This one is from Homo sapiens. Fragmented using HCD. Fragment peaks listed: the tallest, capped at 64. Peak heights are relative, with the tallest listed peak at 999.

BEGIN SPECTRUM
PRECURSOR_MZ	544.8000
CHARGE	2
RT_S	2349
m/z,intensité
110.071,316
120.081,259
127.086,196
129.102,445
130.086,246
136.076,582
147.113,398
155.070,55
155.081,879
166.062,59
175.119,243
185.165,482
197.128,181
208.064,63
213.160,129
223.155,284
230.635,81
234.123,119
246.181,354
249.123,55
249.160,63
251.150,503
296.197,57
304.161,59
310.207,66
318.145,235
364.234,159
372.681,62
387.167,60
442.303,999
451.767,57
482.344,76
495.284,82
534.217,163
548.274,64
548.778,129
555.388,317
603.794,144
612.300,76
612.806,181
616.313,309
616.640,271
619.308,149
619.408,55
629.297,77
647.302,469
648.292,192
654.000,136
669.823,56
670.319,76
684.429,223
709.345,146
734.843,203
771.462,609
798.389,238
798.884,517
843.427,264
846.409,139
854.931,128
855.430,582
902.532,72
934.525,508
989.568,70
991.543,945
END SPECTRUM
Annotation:
y1 +K	147.113
y2 +V	246.181
y4 +PV	442.303
y5 +L	555.388
y6 +E	684.429
y7 +S	771.462
y8 +Y	934.525
y9 +G	991.543
b2 +PG	155.081
b3 +Y	318.145
b5 +SE	534.217
b6 +L	647.302
b8 +PV	843.427
y1-H2O	129.102
y1-NH3	130.086
b4-H2O	387.167
b6-H2O	629.297
a2	127.086
a6	619.308
int(PV)	197.128
int(PVV)	296.197
imm. Y	136.076
Call: PGYSELPVVK 90%
Modified residues: none; Molecular formula: C51H81N11O15; Mass error: -5.4 ppm; Share of listed intensity explained: 54%; From protein: Cyclin-dependent kinase 11A (CDK11A, Q9UQ88); Protein positions: 651-660; Precursor neutral mass: 1087.585 Da; Order taken from the database: P7-V8